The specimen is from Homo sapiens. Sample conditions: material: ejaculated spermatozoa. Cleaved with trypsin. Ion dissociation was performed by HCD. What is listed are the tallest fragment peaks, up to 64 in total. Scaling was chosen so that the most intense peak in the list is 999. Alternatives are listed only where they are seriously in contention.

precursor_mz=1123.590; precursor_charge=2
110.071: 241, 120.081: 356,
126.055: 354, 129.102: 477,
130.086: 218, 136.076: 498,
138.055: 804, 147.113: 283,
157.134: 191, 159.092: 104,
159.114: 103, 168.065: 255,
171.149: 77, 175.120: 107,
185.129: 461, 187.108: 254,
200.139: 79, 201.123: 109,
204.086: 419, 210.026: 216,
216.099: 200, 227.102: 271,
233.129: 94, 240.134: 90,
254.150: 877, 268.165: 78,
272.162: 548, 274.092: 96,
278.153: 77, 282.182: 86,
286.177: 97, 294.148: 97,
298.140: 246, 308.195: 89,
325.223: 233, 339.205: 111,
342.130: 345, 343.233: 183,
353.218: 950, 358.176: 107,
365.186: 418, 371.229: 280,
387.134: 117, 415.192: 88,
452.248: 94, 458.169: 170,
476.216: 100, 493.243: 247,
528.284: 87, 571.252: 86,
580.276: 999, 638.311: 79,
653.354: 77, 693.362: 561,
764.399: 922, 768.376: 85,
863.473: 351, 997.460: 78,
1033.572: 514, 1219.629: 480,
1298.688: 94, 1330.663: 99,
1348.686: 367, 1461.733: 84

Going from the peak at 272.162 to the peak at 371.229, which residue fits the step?
The spacing of 99.067 matches valine (V), whose residue mass is 99.068.

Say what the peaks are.
580.276 is y5 | 353.218 is b4-H2O | 764.399 is y7 | 254.150 is b3-H2O | 693.362 is y6 | 272.162 is b3 | 1033.572 is y10 | 1219.629 is y12 | 129.102 is y1-H2O | 185.129 is b2 | 365.186 is y3 | 1348.686 is y13 | 863.473 is y8 | 147.113 is y1 | 371.229 is b4 | 187.108 is internal SV | 493.243 is y4 | 130.086 is y1-NH3 | 216.099 is internal SQ | 157.134 is a2 | 343.233 is a4 | 201.123 is internal LS | 159.114 is internal SV-CO | 476.216 is y4-NH3 | 1330.663 is y13-H2O | 286.177 is internal SVV | 415.192 is internal VSNN | 268.165 is internal SVV-H2O | 278.153 is y2

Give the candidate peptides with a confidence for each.
ALSVVSNNIEGEGLVALSQSMK, secure

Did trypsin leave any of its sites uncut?
No, none.

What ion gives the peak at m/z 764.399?
mz=764.399; ion=y7; description=the last 7 residues (ALSQSMK), charge 1+